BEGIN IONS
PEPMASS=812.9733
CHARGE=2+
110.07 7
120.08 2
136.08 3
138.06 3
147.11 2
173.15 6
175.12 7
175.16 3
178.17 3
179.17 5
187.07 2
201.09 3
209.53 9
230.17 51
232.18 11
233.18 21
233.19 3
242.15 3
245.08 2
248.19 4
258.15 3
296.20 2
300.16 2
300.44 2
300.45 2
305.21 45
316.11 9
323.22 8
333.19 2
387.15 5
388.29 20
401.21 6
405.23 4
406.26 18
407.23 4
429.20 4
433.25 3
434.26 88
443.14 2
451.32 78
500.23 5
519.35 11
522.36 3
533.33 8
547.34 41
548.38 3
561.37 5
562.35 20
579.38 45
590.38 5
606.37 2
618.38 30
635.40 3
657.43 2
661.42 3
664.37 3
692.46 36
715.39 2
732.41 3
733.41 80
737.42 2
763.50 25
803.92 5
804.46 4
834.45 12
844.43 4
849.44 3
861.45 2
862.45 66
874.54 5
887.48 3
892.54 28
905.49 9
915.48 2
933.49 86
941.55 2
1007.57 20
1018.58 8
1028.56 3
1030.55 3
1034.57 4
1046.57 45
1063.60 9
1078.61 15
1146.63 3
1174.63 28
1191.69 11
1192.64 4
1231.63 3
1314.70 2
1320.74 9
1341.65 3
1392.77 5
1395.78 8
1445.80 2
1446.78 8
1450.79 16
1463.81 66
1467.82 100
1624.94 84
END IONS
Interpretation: (tmtpro)-ELADEALQK(tmtpro)
Conf.: 0.99
Modified residues: a TMTpro tag on the N-terminus and a TMTpro tag on K9; Protein's organism: Homo sapiens; Precursor neutral mass: 1623.932 Da
Assigned peaks: 434.26: b1 | 933.49: b6 | 1624.94: p | 733.41: b4 | 451.32: y1 | 862.45: b5 | 305.21: intact tag | 579.38: y2 | 1046.57: b7 | 547.34: b2 | 692.46: y3 | 618.38: b3 | 1174.63: b8 | 892.54: y5 | 763.50: y4 | 1007.57: y6 | 562.35: y2-NH3 | 406.26: a1 | 1078.61: y7 | 834.45: a5 | 1191.69: y8 | 519.35: a2 | 316.11: int(ADE) | 905.49: a6 | 1018.58: a7 | 874.54: y5-H2O | 387.15: int(ADEA) | 561.37: y2-H2O | 590.38: a3 | 844.43: b5-H2O | 804.46: p-NH3++ | 429.20: int(LADE) | 1146.63: a8 | 1028.56: b7-H2O | 201.09: int(EA) | 242.15: int(LQ) | 915.48: b6-H2O | 245.08: int(DE) | 715.39: b4-H2O | 300.16: int(LAD) | 187.07: int(AD)

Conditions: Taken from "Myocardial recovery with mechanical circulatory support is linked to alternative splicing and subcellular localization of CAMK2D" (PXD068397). Species sampled: Homo sapiens. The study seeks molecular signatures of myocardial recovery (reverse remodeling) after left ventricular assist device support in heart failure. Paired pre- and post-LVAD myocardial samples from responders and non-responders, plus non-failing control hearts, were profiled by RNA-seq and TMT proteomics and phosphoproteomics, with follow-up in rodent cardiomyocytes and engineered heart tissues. Enzymatic digestion was performed using trypsin. Source instrument: Q Exactive HF-X. Fragment peaks have been charge-reduced to 1+ wherever their charge could be determined.